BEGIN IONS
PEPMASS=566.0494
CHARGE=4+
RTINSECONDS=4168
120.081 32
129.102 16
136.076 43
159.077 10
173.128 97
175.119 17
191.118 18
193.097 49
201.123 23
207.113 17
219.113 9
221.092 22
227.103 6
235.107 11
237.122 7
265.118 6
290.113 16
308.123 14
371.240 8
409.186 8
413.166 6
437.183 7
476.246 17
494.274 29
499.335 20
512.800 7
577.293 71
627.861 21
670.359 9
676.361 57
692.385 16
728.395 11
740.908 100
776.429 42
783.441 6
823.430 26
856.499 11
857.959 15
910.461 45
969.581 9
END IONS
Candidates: {"SITGSTYAPEGEVLKNDKPVR": "very strong, 99%"}
Modifications: none
Molecular formula: C98H161N27O34
Calculated mass: 2260.1699 Da
Error: -0.6 ppm
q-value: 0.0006
Protein: Sarcoplasmic/endoplasmic reticulum calcium ATPase 1 (Atp2a1, Q8R429)
Taxon: Mus musculus
Observed mass: 2260.168 Da
Specificity: one end was not made by the enzyme
Stretches of unproven order: S1-I2, T3-T6, G11-V13, K15-D17, P19-V20
Ions assigned:
imm. Y: 136.076
int(TG): 159.077
a2: 173.128
y1: 175.119
b2: 201.123
int(YA-CO): 207.113
int(PE): 227.103
int(YA): 235.107
int(TY-CO): 237.122
int(TY): 265.118
y3: 371.240
int(PEGE): 413.166
y13(3+): 494.274
y4: 499.335
y11(2+): 627.861
y12(2+): 692.385
y13(2+): 740.908
y14(2+): 776.429
y7: 856.499
y15(2+): 857.959
y8: 969.581

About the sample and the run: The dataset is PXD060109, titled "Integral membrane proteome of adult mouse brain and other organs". Organism of origin: Mus musculus. Sample conditions: genotype: wild type; material: skeletal muscle; extract: integral membrane fraction (carbonate-extracted); time: adult. The digest was prepared with trypsin.